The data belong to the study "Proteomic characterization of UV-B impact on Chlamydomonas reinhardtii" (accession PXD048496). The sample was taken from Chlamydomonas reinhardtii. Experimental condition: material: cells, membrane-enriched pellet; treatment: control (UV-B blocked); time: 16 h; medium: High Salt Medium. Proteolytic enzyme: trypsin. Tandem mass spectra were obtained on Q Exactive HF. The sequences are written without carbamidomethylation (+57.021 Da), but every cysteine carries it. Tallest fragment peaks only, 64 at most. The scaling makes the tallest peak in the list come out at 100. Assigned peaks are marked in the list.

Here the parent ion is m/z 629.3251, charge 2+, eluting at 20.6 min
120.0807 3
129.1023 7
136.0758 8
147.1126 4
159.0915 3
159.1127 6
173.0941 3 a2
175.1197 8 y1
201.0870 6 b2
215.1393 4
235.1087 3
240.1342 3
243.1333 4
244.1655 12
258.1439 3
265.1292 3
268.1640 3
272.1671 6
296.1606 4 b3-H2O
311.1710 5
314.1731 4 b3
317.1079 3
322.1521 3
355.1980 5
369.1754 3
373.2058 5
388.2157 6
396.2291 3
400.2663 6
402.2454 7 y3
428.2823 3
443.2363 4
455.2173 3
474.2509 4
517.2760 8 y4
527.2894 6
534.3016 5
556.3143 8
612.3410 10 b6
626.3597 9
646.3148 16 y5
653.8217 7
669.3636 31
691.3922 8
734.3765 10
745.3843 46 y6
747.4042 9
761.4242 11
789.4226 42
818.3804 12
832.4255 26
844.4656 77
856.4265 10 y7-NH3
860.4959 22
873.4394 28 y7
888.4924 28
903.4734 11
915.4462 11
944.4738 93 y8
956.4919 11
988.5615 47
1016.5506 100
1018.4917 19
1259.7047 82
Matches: {"EAIAQVEDNIR": "99%"}
Calculated monoisotopic mass: 1256.6361 Da; Precursor mass error: -0.3 ppm; Cleavages seen: 8 of 10; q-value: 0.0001; Organism: Chlamydomonas reinhardtii; Measured neutral mass: 1256.636 Da; Residues whose order the peaks leave open: E1-A2, N9-I10